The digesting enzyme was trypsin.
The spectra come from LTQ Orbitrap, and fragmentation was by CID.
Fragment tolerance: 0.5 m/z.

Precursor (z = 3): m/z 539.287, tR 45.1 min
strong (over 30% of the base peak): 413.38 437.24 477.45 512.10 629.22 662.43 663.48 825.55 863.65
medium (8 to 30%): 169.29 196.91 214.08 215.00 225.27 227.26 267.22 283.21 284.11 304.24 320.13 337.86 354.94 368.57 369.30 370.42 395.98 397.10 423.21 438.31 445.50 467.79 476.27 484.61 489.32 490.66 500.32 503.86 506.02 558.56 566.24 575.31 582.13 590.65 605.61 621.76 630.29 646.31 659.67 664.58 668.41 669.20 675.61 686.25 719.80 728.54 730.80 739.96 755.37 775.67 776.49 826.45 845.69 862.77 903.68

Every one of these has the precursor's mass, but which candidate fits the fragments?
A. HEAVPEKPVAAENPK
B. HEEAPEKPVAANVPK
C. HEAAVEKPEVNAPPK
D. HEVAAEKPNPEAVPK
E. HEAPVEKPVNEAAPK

Selected: A, HEAVPEKPVAAENPK.

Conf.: secure
Assignments: [(267.22, "b(2)"), (413.38, "y(8)++"), (437.24, "b(4)"), (477.45, "y(9)++"), (590.65, "y(11)++"), (629.22, "y(6)"), (630.29, "y(6) 13C"), (663.48, "b(6)"), (664.58, "b(6) 13C"), (675.61, "y(13)++"), (728.54, "y(7)"), (739.96, "y(14)++"), (825.55, "y(8)"), (826.45, "y(8) 13C")]